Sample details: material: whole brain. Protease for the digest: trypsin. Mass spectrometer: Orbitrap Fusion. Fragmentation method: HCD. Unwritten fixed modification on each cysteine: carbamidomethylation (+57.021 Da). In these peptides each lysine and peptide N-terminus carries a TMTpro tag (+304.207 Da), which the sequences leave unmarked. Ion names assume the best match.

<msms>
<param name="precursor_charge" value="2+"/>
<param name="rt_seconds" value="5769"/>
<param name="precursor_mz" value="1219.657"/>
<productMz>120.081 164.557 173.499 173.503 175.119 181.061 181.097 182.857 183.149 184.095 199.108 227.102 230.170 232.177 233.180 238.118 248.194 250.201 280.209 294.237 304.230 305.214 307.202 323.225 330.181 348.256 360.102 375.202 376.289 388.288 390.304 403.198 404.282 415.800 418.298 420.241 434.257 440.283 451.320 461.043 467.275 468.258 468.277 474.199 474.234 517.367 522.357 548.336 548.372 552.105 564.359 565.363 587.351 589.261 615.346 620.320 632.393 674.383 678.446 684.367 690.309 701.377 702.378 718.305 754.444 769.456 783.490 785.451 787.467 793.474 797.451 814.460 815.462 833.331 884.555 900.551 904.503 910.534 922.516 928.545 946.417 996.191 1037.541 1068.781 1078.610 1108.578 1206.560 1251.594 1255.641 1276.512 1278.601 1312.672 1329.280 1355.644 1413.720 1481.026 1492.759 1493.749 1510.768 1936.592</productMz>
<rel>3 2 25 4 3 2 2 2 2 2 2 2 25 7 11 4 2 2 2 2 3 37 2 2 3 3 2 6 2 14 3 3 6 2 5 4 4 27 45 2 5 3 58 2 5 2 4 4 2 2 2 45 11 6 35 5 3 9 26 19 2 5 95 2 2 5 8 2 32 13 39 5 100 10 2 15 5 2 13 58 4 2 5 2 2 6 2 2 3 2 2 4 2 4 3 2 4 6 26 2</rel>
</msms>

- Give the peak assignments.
  451.32 = y1 +K, 565.36 = y2 +N, 678.45 = y3 +I, 793.47 = y4 +D, 922.52 = y5 +E, 1037.54 = y6 +D, 1108.58 = y7 +A, 1255.64 = y8 +F, 1312.67 = y9 +G, 1413.72 = y10 +T, 1510.77 = y11 +P, 468.28 = b1 +Y, 615.35 = b2 +F, 702.38 = b3 +S, 815.46 = b4 +L, 928.55 = b5 +I, 548.34 = y2-17, 904.50 = y5-18, 1492.76 = y11-18, 1493.75 = y11-17, 684.37 = b3-18, 797.45 = b4-18, 910.53 = b5-18, 440.28 = a1, 587.35 = a2, 674.38 = a3, 787.47 = a4, 900.55 = a5, 181.10 = int PT-18, 199.11 = int PT, 360.10 = int DED, 403.20 = int PTGF, 474.23 = int PTGFA, 589.26 = int PTGFAD, 120.08 = F immonium, 305.21 = cleaved tag

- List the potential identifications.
  YFSLIPTGFADEDINK (confident, 99%)

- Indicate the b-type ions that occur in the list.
  b1, b2, b3, b4 and b5.